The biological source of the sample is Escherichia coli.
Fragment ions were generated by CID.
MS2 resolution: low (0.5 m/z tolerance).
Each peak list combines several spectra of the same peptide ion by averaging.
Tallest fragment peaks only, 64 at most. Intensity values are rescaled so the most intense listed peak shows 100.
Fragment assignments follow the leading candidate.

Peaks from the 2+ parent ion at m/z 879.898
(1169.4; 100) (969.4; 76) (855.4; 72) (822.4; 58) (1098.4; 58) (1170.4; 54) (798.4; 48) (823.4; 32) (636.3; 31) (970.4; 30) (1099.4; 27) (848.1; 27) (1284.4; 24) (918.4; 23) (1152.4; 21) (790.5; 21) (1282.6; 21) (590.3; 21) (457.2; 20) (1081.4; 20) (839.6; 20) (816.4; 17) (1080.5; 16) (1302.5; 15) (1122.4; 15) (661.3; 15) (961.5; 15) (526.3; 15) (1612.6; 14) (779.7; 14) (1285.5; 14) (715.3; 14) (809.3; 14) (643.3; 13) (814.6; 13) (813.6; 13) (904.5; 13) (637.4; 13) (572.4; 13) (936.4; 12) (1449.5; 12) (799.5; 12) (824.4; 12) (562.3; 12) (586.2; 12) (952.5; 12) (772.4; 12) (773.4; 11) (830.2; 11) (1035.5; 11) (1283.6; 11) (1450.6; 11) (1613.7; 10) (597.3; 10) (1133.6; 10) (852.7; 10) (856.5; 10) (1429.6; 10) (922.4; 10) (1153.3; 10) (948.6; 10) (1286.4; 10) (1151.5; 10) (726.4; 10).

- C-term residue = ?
  Residue: lysine (K).

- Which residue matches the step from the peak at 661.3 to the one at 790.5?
  The observed gap, 129.2, agrees with the residue mass of glutamate (E), 129.0.

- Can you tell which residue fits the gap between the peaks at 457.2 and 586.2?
  The step is 129.0; glutamate (E) has residue mass 129.0 and matches it.

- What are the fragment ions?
    1169.4 y10
  969.4 y8
  855.4 y7
  1098.4 y9
  1170.4 y10 M+1
  798.4 y6
  970.4 y8 M+1
  1099.4 y9 M+1
  790.5 b7
  1282.6 y11
  590.3 b5
  457.2 y3
  1081.4 y9-NH3
  1080.5 y9-H2O
  1302.5 b12
  661.3 b6
  961.5 b9
  1612.6 b14
  715.3 y12(2+)
  643.3 b6-H2O
  904.5 b8
  1449.5 b13
  799.5 y6 M+1
  562.3 a5
  586.2 y4
  772.4 b7-H2O
  1283.6 y11 M+1
  1450.6 b13 M+1
  1613.7 b14 M+1
  856.5 y7 M+1
  1429.6 y12
  1151.5 y10-H2O

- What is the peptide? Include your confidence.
  SLEM(ox)IAENGPDEFYK (confidence 0.99)